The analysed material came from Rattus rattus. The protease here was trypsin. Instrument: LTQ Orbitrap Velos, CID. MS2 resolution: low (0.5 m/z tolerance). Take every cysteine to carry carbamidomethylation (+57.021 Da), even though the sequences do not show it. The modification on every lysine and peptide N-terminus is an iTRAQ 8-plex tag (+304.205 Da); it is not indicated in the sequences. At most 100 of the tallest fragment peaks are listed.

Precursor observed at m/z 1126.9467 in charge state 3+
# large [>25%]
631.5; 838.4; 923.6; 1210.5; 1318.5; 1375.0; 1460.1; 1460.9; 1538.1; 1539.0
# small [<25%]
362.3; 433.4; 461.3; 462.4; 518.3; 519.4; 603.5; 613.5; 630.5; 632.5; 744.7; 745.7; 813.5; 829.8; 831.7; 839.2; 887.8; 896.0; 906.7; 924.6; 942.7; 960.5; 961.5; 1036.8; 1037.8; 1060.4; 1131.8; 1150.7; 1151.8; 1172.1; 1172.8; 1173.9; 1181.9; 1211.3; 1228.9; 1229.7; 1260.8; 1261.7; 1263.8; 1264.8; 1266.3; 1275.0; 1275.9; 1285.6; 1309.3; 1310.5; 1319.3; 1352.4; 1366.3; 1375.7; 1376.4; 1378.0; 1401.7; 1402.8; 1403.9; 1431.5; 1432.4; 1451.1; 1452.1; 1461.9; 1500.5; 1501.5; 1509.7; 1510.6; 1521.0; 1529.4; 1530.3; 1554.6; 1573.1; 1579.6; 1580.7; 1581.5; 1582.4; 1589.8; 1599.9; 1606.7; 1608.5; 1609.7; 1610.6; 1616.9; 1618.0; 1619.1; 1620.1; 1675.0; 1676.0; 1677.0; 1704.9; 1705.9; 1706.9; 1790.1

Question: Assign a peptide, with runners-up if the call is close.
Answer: GVGIISEGNETVEDIAARLNIPVNQVNPR (almost certain, 99%)

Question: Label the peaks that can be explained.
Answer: b1 362.3; a2 433.4; b2 461.3; b3 518.3; b3 isotope 519.4; a4 603.5; b4 631.5; b6-H2O 813.5; y15(2+) 838.4; y16(2+) 896.0; y8 923.6; y8 isotope 924.6; b7-H2O 942.7; b7 or y17(2+) 960.5; y9 1036.8; y9 isotope 1037.8; y19(2+) 1060.4; b9 1131.8; y10 1150.7; y10 isotope 1151.8; b20(2+) 1172.1; y21(2+) 1181.9; y22(2+) 1210.5; b21(2+) 1228.9; b10 1260.8; b10 isotope 1261.7; y11 1263.8; y11 isotope 1264.8; y23(2+) 1275.0; y24(2+) 1318.5; y25(2+) 1375.0; y26(2+) 1431.5; y27(2+) 1460.1; y28(2+) 1509.7; b27(2+) 1554.6; b13 1589.8; y15 1675.0; y15 isotope 1676.0; b14 1704.9; b14 isotope 1705.9; y16 1790.1

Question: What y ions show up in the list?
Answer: y8, y9, y10, y11, y15, y16, y19, y21, y22, y23, y24, y25, y26, y27 and y28.

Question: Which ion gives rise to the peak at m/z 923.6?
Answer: m/z 923.6 is labelled y8, which refers to the last 8 residues (PVNQVNPR), charge 1+.